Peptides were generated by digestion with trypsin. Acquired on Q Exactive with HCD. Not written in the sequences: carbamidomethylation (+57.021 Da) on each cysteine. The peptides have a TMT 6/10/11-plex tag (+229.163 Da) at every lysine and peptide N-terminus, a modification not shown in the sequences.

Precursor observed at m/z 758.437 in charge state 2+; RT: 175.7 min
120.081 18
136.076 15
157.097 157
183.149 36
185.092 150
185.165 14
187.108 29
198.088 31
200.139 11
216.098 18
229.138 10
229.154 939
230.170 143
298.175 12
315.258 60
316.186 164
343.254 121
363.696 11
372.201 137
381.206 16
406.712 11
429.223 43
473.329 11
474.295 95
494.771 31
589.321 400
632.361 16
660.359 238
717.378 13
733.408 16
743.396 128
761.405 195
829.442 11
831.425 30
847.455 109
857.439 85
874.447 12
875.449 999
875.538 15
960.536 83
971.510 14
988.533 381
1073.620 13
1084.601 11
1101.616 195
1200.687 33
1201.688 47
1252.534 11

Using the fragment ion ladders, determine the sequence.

The precursor at m/z 758.437, charge 2+, has a neutral mass of 1514.859 Da.

We read the b series from the N-terminus, starting from a proton (1.007):
b1 343.254: +342.247 = L/I with the terminal +229.16
b2 474.295: +131.041 = M
b3 589.321: +115.026 = D
b4 660.359: +71.038 = A
b5 761.405: +101.046 = T
b6 875.449: +114.044 = N
b7 988.533: +113.084 = L/I
b8 1101.616: +113.083 = L/I
b9 1200.687: +99.071 = V
Last b ion to MH+ minus water: 297.17 = a gap that this step does not resolve

That gives LMDATNLLV<297.17>; these steps do not settle the rest. Mass does not tell L from I, so L stands for either.

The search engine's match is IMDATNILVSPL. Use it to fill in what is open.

SPL accounts for the 297.17 gap (calc. 297.169).
Peptide mass: 1514.858 Da (calculated).

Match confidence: 99%
Annotated peaks: 157.097 is int(SP-CO); 185.092 is int(SP); 187.108 is int(VS); 198.088 is int(TN-H2O); 216.098 is int(TN); 229.154 is y2; 230.170 is cleaved tag; 298.175 is y3-H2O; 315.258 is a1; 316.186 is y3; 343.254 is b1; 474.295 is b2; 589.321 is b3; 632.361 is a4; 660.359 is b4; 733.408 is a5; 743.396 is b5-H2O; 761.405 is b5; 847.455 is a6; 857.439 is b6-H2O; 875.449 is b6; 960.536 is a7; 971.510 is b7-NH3; 988.533 is b7; 1073.620 is a8; 1101.616 is b8; 1200.687 is b9; 1201.688 is b9 isotope